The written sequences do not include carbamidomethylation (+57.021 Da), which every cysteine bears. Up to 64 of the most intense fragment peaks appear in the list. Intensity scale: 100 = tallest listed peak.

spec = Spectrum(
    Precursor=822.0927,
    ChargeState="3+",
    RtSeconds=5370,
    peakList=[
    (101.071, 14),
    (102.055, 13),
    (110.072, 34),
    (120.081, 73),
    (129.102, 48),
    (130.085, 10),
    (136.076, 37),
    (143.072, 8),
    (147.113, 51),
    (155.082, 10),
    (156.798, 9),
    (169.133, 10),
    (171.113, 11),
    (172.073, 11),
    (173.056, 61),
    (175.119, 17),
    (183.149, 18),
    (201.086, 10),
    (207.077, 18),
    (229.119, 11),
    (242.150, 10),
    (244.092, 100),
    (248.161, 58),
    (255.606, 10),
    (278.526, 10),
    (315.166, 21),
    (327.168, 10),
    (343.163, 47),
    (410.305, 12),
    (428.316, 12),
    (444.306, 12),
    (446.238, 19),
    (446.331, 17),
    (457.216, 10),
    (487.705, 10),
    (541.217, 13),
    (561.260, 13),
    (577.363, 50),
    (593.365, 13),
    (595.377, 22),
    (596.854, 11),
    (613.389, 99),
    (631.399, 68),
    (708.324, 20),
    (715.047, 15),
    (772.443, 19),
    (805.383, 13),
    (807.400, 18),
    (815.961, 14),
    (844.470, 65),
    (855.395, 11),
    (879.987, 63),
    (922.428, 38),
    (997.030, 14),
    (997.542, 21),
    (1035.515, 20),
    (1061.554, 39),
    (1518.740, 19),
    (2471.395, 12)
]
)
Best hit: [Carbamyl]-EAVESFAGSPLSYRPVAIALDTK
P(correct): 90%
Mods: carbamylation on the N-terminus | Theoretical neutral mass: 2463.2646 Da | Mass error: -3.4 ppm | Explained intensity: 50% | Bonds covered: 10 of 22 | From protein: Pyruvate kinase PKLR (PKLR, P30613) | Protein positions: 136-158 | Residues the ladder does not order: S5-F6, P10-D21
Peak identities: 147.113 y1, 248.161 y2, 772.443 y14++, 815.961 y15++, 844.470 y16++, 879.987 y17++, 997.030 y19++, 1061.554 y20++, 173.056 b1, 244.092 b2, 343.163 b3, 129.102 y1-H2O, 130.085 y1-NH3, 541.217 b5-H2O, 315.166 a3, 171.113 internal-AV, 229.119 internal-VE, 102.055 E immonium, 120.081 F immonium, 136.076 Y immonium

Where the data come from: Sample species: Homo sapiens. The sample: material: liver tissue; method: LC-MS/MS, Q Exactive HF. The proteins underwent trypsin digestion. Tandem mass spectra were obtained by HCD.